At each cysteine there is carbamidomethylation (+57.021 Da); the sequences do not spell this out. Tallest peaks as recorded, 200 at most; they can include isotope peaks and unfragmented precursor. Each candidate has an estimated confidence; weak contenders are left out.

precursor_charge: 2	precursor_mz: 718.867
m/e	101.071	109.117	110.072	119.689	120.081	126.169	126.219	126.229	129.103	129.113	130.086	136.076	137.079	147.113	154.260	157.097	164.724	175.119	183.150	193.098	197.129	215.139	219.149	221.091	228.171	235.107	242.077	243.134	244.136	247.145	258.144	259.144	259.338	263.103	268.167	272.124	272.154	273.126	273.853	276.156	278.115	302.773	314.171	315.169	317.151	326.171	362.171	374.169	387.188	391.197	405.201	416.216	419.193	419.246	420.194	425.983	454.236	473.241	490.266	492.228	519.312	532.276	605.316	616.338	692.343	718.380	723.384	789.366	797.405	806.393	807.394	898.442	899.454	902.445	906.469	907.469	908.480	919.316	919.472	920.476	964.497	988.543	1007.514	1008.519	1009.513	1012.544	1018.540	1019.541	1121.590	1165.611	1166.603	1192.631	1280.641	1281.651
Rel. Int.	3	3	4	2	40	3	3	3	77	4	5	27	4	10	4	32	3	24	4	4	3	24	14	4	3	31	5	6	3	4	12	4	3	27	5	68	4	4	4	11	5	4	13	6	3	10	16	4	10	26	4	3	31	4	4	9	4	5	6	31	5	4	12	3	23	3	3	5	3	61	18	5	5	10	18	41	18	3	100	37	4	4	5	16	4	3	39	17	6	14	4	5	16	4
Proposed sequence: GVDFVLNSLSEEK (0.99)
Modified residues: none | Explained intensity: 68% | Backbone bonds with an ion: 11 of 12 | Neutral mass: 1435.719 Da | Order taken from the database: G1-V2
Ion assignments:
- y1, 147.113
- y2, 276.156
- y3, 405.201
- y4, 492.228
- y5, 605.316
- y6, 692.343
- y7, 806.393
- y8, 919.472
- y9, 1018.540
- y10, 1165.611
- y11, 1280.641
- b2, 157.097
- b3, 272.124
- b4, 419.193
- y1-NH3, 130.086
- y2-H2O, 258.144
- y3-H2O, 387.188
- y7-NH3, 789.366
- y8-NH3, 902.445
- a2, 129.103
- a4, 391.197
- int. FV-CO, 219.149
- int. DF-CO, 235.107
- int. FV, 247.145
- int. DF, 263.103
- int. LNS, 315.169
- int. VDF, 362.171
- Imm-F, 120.081
- y2-H2O isotope, 259.144
- b3 isotope, 273.126
- b4 isotope, 420.194
- y7 isotope, 807.394
- y8 isotope, 920.476
- y9 isotope, 1019.541
- y11 isotope, 1281.651

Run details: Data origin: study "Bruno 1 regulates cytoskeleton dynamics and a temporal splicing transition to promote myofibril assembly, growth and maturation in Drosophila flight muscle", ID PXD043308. The sample was prepared from Drosophila melanogaster. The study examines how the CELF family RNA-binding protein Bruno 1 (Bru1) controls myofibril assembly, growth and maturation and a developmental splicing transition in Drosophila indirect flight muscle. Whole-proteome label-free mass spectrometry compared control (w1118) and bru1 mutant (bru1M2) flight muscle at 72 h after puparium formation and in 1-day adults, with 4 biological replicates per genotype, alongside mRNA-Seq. The sample: material: flight muscle. Digestion enzyme: trypsin. Precursors were fragmented using HCD; instrument: Q Exactive HF.